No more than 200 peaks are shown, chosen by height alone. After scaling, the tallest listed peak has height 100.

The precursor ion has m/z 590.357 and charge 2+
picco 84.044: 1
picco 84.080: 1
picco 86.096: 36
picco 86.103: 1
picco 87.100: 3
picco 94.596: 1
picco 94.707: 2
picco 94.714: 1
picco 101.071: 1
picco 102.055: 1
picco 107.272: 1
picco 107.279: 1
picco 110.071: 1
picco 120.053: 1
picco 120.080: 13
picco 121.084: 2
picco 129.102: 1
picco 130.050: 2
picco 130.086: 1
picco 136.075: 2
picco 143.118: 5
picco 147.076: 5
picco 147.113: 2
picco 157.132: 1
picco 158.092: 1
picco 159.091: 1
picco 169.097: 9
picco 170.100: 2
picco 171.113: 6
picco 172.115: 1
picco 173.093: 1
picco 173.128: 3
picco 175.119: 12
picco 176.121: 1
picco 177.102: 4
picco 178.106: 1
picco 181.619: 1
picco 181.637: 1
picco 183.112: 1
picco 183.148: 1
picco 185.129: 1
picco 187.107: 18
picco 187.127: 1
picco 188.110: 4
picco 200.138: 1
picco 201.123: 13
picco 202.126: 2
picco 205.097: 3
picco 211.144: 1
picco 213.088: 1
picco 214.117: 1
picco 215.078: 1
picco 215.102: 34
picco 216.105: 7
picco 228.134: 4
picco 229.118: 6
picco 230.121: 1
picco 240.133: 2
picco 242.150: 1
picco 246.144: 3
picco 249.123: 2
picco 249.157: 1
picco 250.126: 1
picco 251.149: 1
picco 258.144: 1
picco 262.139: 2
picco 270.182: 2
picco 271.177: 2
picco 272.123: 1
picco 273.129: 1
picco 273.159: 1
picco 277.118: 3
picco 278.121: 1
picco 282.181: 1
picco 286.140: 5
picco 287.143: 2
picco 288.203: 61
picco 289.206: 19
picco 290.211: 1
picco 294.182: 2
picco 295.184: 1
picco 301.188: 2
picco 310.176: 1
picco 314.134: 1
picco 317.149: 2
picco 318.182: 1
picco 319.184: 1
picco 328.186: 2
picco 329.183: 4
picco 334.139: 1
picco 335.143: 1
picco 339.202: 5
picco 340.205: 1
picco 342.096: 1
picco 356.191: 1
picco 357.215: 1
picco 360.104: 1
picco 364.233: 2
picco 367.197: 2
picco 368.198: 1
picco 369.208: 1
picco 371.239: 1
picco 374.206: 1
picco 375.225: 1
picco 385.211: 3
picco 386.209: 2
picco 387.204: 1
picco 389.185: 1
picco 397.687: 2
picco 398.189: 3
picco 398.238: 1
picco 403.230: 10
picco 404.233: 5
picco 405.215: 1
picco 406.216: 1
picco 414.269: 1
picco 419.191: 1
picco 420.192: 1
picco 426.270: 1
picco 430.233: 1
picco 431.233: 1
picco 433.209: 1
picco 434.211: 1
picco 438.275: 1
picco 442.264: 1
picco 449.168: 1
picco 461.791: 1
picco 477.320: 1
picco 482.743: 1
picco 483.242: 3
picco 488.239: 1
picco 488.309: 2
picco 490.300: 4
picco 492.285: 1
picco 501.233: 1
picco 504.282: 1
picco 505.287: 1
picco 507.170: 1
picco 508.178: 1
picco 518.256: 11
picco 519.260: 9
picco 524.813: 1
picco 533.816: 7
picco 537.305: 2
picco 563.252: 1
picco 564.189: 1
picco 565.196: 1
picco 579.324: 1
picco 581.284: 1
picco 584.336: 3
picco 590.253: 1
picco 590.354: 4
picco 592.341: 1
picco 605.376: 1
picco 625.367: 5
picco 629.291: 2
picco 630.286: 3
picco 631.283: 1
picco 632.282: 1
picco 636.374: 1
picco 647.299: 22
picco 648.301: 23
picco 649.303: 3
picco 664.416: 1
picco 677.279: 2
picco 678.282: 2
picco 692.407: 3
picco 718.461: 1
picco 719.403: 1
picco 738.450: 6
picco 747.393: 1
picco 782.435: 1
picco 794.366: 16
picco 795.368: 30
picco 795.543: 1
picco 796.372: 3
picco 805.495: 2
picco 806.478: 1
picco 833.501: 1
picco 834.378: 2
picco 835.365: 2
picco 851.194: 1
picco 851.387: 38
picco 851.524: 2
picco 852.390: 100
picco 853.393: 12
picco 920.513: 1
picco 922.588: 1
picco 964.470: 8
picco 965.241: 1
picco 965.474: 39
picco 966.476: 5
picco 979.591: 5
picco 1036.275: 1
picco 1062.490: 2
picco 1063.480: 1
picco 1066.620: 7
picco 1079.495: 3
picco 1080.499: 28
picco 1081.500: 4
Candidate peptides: {"ISGAILHLIDK": 0.99}
Modifications: none
Formula: C54H94N14O15
Monoisotopic mass: 1178.7023 Da
Backbone bonds with an ion: 10 of 10
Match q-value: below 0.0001
Neutral mass: 1178.699 Da
Stretches of unproven order: none
Marked peaks:
mz,ion
147.113,y1
262.139,y2
375.225,y3
488.309,y4
625.367,y5
738.450,y6
851.524,y7
426.270,y7 2+
461.791,y8 2+
979.591,y9
490.300,y9 2+
1066.620,y10
533.816,y10 2+
201.123,b2
258.144,b3
329.183,b4
442.264,b5
692.407,b7
805.495,b8
129.102,y1-H2O
130.086,y1-NH3
357.215,y3-H2O
524.813,y10-H2O 2+
183.112,b2-H2O
240.133,b3-H2O
173.128,a2
301.188,a4
414.269,a5
664.416,a7
590.354,precursor 2+
84.080,Imm-K-NH3
86.096,Imm-L/I
110.071,Imm-H
87.100,Imm-L/I isotope
202.126,b2 isotope

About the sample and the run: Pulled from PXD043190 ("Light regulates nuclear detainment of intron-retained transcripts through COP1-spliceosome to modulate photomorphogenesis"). The sample originates from Arabidopsis thaliana. The sample: genotype: DCS2 overexpression (YFP tag); treatment: immunoprecipitation bait DCS2 (YFP tag). Proteins were digested with trypsin. Spectra from Orbitrap Fusion, fragmentation method HCD.